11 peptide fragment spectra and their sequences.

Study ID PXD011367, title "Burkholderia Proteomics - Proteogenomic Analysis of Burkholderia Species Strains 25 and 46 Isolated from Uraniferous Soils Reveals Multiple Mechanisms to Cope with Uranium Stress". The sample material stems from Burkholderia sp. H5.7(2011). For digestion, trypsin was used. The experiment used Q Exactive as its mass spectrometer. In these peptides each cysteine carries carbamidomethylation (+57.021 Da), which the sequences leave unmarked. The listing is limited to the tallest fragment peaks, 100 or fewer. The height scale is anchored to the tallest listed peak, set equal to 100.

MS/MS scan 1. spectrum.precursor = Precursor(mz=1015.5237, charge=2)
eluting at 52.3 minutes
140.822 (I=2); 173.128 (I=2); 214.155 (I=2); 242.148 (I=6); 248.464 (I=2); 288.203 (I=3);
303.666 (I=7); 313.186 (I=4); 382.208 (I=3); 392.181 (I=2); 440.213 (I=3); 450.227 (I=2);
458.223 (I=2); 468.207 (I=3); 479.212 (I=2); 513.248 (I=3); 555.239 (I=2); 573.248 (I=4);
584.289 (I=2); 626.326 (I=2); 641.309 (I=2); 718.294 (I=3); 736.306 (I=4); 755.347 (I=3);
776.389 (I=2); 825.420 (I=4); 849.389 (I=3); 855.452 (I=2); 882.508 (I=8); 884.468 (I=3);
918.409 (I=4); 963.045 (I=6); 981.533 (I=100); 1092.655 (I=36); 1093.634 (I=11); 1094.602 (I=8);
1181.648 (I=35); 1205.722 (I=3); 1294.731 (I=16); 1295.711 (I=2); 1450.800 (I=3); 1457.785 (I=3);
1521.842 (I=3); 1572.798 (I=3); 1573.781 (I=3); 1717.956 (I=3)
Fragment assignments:
y2 +IR	288.20
y8	884.47
y9 +P	981.53
y10 +L	1094.60
y11 +S	1181.65
y12 +I	1294.73
y13 +Y	1457.79
y14 +D	1572.80
b5	458.22
b6 +D	573.25
b7 +Y	736.31
b8 +I	849.39
b5-H2O	440.21
b6-H2O	555.24
b7-H2O	718.29
b9-H2O	918.41
internal LDY	392.18
internal SLDY	479.21
Possible peptides:
1. AADSLDYISLPPAVEAEIR - probable, 90%
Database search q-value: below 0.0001

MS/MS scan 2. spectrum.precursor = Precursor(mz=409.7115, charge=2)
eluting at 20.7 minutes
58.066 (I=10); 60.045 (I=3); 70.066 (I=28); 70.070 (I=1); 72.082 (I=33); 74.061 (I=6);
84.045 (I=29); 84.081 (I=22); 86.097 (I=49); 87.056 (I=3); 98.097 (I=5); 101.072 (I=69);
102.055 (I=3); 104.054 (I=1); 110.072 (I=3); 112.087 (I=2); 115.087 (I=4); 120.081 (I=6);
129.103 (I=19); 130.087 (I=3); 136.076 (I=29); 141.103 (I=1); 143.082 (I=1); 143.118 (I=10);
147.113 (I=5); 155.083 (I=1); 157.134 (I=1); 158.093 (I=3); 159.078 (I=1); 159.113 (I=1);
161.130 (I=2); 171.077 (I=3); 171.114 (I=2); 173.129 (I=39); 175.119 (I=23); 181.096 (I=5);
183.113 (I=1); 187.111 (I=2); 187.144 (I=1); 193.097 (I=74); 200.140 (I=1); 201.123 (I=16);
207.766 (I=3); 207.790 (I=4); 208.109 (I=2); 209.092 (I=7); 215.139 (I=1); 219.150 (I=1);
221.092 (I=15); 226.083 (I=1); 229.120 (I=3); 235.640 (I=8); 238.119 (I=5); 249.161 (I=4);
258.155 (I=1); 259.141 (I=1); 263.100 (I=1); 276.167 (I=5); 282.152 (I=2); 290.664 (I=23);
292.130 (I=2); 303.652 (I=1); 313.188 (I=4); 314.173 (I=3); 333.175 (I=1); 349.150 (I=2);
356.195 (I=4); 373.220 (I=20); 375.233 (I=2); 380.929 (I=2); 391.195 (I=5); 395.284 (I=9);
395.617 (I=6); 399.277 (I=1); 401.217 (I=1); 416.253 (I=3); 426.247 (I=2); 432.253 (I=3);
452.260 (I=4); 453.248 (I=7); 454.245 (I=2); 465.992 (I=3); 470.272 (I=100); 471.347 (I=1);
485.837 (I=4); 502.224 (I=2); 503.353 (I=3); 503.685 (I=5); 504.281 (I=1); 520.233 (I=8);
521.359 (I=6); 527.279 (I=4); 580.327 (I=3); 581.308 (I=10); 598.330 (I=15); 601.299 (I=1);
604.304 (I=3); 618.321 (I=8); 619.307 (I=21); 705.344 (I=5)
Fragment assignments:
y1 +R	175.12
y2 +T	276.17
y3 +P	373.22
y4 +P	470.27
y4²⁺	235.64
y5 +Q	598.33
b2 +GY	221.09
b3 +Q	349.15
y1-NH3	158.09
y2-H2O	258.16
y2-NH3	259.14
y3-NH3	356.20
y4-H2O	452.26
y4-NH3	453.25
y5-NH3	581.31
y5-H2O²⁺	290.66
a2	193.10
internal YQ	292.13
imm. P	70.07
imm. T	74.06
imm. Q-NH3	84.05
imm. Q	101.07
imm. R-NH3	112.09
imm. Y	136.08
Possible peptides:
1. GYQPPTR - confident, 98%
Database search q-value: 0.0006

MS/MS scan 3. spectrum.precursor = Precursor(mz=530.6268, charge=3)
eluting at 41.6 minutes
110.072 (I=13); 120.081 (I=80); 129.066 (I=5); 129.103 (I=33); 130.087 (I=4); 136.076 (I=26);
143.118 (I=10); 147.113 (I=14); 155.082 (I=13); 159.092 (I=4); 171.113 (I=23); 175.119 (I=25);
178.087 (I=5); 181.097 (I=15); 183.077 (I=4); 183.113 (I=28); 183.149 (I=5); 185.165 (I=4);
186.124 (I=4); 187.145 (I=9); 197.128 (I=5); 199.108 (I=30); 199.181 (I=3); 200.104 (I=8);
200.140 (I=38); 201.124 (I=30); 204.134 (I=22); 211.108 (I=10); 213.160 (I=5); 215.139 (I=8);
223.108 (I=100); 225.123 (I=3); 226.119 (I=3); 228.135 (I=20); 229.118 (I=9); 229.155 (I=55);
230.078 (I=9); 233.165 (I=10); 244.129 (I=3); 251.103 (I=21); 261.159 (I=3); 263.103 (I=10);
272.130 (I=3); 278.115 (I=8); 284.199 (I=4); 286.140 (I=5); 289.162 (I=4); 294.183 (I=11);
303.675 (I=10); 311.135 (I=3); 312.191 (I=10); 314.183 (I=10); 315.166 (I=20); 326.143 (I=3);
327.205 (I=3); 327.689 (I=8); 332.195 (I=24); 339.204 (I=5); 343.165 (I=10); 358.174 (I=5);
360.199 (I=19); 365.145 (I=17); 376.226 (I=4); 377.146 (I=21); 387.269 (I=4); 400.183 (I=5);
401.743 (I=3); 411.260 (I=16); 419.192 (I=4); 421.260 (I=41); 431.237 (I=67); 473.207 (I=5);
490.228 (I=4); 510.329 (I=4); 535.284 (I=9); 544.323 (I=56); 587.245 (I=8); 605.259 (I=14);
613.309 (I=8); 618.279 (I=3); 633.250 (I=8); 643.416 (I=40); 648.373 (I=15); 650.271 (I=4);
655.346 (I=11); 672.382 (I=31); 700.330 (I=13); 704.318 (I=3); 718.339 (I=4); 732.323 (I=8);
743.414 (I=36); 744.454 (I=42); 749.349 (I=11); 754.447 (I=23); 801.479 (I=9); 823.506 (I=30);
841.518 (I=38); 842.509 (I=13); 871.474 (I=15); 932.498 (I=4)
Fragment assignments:
y1 +K	147.11
y2 +G	204.13
y3 +Q	332.20
y6 +IVV	643.42
y7 +T	744.45
y8 +P	841.52
y8²⁺	421.26
b2 +SY	251.10
b3 +N	365.15
b6 +IDG	650.27
b7 +V	749.35
y1-H2O	129.10
y1-NH3	130.09
y2-H2O	186.12
y3-H2O	314.18
y3-NH3	315.17
y8-H2O	823.51
y14-NH3²⁺	743.41
b6-NH3	633.25
b7-NH3	732.32
a2	223.11
internal IDG	286.14
internal PTI-H2O	294.18
internal PTI	312.19
internal VVQ	327.21
internal NIDG	400.18
internal VPTI	411.26
internal PTIVV	510.33
imm. Y	136.08
Possible peptides:
1. SYNIDGVPTIVVQGK - confident, 99%
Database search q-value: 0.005

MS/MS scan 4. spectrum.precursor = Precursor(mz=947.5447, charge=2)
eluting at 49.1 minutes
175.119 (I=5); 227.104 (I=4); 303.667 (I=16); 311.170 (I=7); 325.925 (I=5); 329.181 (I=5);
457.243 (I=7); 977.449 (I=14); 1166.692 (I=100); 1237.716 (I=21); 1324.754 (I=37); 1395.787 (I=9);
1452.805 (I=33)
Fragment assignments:
y1 +R	175.12
y11	1166.69
y12 +A	1237.72
y13 +S	1324.75
y14 +A	1395.79
y15 +G	1452.81
internal PE	227.10
internal GVTA	329.18
Possible peptides:
1. IGVTAGASAPEVLAQAVIAR - probable, 90%
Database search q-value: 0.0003

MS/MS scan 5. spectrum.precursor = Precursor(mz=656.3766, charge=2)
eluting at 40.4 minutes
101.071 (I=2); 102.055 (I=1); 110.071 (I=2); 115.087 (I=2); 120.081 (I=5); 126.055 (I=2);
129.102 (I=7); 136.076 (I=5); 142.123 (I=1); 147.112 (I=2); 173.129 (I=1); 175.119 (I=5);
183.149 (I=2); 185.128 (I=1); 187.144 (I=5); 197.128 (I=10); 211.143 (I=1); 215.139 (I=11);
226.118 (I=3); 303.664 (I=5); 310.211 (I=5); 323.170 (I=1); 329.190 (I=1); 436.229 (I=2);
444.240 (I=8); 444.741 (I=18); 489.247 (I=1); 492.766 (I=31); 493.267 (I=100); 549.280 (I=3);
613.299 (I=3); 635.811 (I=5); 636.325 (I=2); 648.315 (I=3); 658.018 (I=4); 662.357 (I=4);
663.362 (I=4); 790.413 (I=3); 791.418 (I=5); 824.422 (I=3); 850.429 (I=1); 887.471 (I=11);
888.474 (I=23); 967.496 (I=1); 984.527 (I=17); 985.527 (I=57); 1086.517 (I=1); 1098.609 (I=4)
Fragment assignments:
y1 +R	175.12
y3 +GP	329.19
y5 +GY	549.28
y6 +L	662.36
y7 +Q	790.41
y8 +P	887.47
y8²⁺	444.24
y9 +P	984.53
y9²⁺	492.77
b2 +LT	215.14
y6-NH3²⁺	323.17
y9-NH3	967.50
b2-H2O	197.13
b3-H2O	310.21
a2	187.14
imm. Q	101.07
imm. Y	136.08
Possible peptides:
1. LTIPPQLGYGPR - confident, 99%
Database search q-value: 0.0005

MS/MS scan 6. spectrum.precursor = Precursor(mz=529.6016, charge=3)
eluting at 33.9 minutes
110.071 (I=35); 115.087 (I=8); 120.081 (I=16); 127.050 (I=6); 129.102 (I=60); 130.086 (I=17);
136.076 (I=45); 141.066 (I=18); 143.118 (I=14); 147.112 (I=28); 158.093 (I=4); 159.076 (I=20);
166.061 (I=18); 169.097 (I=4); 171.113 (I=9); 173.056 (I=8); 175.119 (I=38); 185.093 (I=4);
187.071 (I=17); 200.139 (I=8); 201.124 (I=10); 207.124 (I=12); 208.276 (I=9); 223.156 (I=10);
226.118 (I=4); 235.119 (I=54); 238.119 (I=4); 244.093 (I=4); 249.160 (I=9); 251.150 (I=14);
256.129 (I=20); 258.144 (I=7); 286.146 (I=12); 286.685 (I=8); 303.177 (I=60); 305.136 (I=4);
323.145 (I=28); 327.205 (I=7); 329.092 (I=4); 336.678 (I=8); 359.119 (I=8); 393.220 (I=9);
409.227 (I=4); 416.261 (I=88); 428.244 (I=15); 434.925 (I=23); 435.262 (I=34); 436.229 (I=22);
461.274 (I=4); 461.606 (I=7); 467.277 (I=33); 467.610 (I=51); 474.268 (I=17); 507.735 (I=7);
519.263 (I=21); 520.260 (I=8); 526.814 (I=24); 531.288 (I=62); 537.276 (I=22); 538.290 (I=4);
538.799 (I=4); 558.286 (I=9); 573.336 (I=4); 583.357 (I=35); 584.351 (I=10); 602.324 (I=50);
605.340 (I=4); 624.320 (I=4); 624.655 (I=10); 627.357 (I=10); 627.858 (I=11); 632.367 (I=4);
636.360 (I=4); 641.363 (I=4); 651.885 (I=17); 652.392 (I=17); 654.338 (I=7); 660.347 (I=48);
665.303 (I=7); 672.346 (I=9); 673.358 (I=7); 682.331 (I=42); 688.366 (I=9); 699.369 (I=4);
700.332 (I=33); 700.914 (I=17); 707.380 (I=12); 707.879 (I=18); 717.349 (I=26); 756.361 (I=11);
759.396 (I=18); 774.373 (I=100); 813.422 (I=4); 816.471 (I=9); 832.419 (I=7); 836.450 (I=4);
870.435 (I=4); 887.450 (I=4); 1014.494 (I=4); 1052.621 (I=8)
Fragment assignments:
y1 +R	175.12
y3 +GA	303.18
y4 +I	416.26
y5 +D	531.29
y6 +A	602.32
y7 +D	717.35
y8 +G	774.37
y9 +I	887.45
b3 +ANH	323.15
b4 +L	436.23
b5 +T	537.28
b6 +Y	700.33
b7 +I	813.42
b8 +G	870.44
y8-H2O	756.36
y12-NH3²⁺	624.32
b3-H2O	305.14
b5-H2O	519.26
b6-H2O	682.33
a2	158.09
a6	672.35
internal IG-CO	143.12
internal DA-CO	159.08
internal IG	171.11
internal GD	173.06
internal DA	187.07
internal HL-CO	223.16
internal GDA	244.09
internal HL	251.15
internal GDAD	359.12
imm. H	110.07
imm. Y	136.08
Possible peptides:
1. ANHLTYIGDADIGAR - confident, 99%
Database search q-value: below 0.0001

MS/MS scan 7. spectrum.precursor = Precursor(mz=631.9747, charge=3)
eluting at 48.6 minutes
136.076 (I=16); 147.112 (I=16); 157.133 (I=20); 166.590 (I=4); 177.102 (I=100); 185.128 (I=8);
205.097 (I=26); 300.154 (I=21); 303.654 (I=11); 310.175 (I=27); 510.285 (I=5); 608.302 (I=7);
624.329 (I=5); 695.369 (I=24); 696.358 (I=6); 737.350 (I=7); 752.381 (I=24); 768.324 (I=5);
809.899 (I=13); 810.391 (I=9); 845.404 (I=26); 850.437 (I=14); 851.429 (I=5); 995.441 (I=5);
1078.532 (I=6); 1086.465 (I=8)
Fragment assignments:
y1 +K	147.11
y2 +Y	310.18
y4 +SI	510.29
y5 +N	624.33
y6 +A	695.37
y12²⁺	752.38
y13²⁺ +D	809.90
y14²⁺ +A	845.40
b2 +GF	205.10
b9	1086.47
a2	177.10
internal IA-CO	157.13
internal IA	185.13
imm. Y	136.08
Possible peptides:
1. GFADYRFDNIANSIYK - confident, 99%
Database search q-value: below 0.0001
Source protein: Valine--tRNA ligase (valS, A0ABD4E6R7)

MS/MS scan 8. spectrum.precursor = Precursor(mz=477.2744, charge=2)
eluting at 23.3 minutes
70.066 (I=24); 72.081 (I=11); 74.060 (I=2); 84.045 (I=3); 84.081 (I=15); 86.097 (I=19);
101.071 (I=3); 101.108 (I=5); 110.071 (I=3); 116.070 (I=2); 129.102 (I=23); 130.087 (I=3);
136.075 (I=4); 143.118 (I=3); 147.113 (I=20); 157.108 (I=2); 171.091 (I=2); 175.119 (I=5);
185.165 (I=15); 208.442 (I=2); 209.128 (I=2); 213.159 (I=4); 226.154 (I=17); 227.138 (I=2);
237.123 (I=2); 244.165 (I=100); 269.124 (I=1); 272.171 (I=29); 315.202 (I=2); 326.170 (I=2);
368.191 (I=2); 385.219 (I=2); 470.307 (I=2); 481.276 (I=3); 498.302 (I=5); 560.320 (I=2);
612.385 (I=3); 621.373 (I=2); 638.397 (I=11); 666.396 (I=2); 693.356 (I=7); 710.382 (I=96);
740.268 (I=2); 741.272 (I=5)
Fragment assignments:
y1 +K	147.11
y2 +P	244.17
b3 +REV	385.22
b4 +L	498.30
b6 +PD	710.38
y1-H2O	129.10
y1-NH3	130.09
y2-H2O	226.15
y2-NH3	227.14
b2-NH3	269.12
b3-NH3	368.19
b4-NH3	481.28
b6-NH3	693.36
a4	470.31
internal VL-CO	185.17
internal VL	213.16
internal LPD	326.17
imm. P	70.07
imm. V	72.08
imm. E-H2O	84.05
imm. K-NH3	84.08
imm. L/I	86.10
imm. K	101.11
Possible peptides:
1. REVLPDPK - confident, 99%
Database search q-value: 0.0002

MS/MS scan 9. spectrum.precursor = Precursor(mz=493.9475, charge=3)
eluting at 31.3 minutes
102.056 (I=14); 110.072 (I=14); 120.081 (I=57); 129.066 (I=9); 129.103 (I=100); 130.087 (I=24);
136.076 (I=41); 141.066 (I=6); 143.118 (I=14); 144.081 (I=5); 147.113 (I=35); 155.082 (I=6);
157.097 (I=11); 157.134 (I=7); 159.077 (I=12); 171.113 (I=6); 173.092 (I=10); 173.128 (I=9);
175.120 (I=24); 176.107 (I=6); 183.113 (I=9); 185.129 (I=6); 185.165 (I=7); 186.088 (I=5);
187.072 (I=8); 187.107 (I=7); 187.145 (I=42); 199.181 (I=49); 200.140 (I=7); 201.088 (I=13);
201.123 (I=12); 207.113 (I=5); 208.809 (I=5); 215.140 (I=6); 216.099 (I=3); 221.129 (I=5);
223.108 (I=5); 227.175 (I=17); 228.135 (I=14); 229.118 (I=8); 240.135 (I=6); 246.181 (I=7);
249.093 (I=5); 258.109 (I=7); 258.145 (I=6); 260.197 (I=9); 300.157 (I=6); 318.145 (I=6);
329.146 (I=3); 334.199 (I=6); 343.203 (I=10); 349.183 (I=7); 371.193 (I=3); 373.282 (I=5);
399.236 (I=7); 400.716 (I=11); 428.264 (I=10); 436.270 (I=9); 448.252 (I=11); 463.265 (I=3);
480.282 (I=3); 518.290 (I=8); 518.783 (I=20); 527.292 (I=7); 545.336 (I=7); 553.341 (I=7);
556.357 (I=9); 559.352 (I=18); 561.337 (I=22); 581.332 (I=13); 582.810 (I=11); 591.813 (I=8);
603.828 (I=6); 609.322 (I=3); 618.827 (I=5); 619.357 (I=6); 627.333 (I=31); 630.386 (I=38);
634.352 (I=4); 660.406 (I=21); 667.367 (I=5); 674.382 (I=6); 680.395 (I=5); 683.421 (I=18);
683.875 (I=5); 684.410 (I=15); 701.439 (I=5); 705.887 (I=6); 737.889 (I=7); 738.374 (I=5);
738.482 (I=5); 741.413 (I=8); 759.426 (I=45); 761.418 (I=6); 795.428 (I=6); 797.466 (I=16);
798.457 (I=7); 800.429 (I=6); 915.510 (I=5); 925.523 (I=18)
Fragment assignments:
y1 +R	175.12
y3 +SS	349.18
y4 +V	448.25
y5 +I	561.34
y6 +V	660.41
y7 +H	797.47
y7²⁺	399.24
y9 +GA	925.52
y9²⁺	463.27
y10²⁺ +Q	527.29
y11²⁺ +E	591.81
y12²⁺ +A	627.33
y13²⁺ +L	683.88
b2 +LL	227.18
y10-H2O²⁺	518.29
y10-NH3²⁺	518.78
y11-H2O²⁺	582.81
y12-NH3²⁺	618.83
a2	199.18
internal AEQ	329.15
imm. E	102.06
imm. H	110.07
Possible peptides:
1. LLAEQGAHVIVSSR - confident, 99%
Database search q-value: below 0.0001
Looks chimeric with: AGVEAGEILK, 2+, precursor 493.78. Ions: b2 129.07, y1 147.11, b3 228.14, y2 260.20, y3 373.28, y6 630.39, y7 759.43, y9 915.51

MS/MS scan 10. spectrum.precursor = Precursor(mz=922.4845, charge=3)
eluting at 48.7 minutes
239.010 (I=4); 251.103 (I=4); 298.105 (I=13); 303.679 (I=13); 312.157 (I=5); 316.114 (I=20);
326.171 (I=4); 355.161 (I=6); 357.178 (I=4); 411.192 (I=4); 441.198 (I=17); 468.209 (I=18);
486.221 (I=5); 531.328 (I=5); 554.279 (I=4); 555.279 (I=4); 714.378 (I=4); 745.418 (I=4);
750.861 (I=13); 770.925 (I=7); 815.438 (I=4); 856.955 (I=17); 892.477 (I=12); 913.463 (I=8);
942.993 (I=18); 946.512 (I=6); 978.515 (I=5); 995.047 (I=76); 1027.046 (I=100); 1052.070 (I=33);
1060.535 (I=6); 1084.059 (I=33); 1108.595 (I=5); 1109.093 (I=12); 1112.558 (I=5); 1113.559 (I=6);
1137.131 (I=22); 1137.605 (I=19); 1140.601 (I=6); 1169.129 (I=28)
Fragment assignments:
y7	815.44
y12²⁺	714.38
y13²⁺ +L	770.93
y15²⁺ +GD	856.96
y16²⁺ +A	892.48
y17²⁺ +T	942.99
y18²⁺ +A	978.52
y19²⁺ +P	1027.05
y20²⁺ +N	1084.06
y21²⁺ +L	1140.60
y22²⁺ +G	1169.13
b3 +EAD	316.11
b5 +LG	486.22
y18-CH4SO²⁺	946.51
y19-CH4SO²⁺	995.05
y20-CH4SO²⁺	1052.07
b3-H2O	298.11
b4-H2O	411.19
b5-H2O	468.21
internal ADLG	357.18
Possible peptides:
1. EADLGLNPATAGDLIRVPM[+15.9949]PALTEER - probable, 90%
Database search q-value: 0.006

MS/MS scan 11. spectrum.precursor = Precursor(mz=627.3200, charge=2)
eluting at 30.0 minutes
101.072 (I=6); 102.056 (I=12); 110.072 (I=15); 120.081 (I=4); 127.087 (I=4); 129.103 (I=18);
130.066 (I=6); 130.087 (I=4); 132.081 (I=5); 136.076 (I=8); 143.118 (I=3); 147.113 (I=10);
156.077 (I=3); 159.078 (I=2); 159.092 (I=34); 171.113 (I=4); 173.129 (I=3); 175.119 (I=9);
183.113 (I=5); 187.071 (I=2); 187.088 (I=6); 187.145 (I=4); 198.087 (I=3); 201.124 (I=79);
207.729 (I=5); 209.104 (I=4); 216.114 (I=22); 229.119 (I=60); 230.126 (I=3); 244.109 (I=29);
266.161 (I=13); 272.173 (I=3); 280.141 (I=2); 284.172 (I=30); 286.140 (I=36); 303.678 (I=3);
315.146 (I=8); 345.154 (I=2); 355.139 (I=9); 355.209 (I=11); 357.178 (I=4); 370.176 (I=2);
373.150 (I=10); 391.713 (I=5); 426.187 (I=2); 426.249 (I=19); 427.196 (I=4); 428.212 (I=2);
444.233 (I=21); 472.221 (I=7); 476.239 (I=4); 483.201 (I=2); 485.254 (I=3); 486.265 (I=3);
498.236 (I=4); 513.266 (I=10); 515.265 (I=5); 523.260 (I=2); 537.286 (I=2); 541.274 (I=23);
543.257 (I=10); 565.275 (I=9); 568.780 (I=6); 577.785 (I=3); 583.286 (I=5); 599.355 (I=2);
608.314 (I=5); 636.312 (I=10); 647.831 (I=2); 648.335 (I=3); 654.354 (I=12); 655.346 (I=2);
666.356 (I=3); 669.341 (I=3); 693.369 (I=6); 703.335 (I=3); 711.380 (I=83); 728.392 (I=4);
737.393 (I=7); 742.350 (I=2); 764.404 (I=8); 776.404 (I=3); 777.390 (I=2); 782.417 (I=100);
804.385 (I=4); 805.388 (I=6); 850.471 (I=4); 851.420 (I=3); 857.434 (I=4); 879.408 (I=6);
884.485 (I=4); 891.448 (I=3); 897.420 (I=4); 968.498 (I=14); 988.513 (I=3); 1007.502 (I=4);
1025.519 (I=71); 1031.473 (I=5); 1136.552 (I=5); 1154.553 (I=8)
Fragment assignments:
y1 +K	147.11
y2 +H	284.17
y3 +A	355.21
y4 +A	426.25
y5 +D	541.27
y6 +I	654.35
y7 +G	711.38
y8 +A	782.42
y8²⁺	391.71
y9 +W	968.50
y10 +G	1025.52
y10²⁺	513.27
y11 +E	1154.55
y11²⁺	577.79
b2 +VE	229.12
b3 +G	286.14
b4 +W	472.22
b5 +A	543.26
y1-H2O	129.10
y1-NH3	130.09
y2-H2O	266.16
y5-H2O	523.26
y7-H2O	693.37
y8-H2O	764.40
y9-NH3²⁺	476.24
y10-H2O	1007.50
y11-H2O	1136.55
y11-H2O²⁺	568.78
a2	201.12
a5	515.27
internal GI-CO	143.12
internal EG-CO	159.08
internal GI	171.11
internal EG	187.07
internal AH	209.10
internal GW-CO	216.11
internal GW	244.11
internal AAH	280.14
internal GWA	315.15
internal EGW-H2O	355.14
internal AGID	357.18
internal EGW	373.15
imm. E	102.06
imm. H	110.07
imm. W	159.09
Possible peptides:
1. VEGWAGIDAAHK - confident, 99%
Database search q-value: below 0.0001
Source protein: Inorganic pyrophosphatase (ppa, A0A1R1JFB5)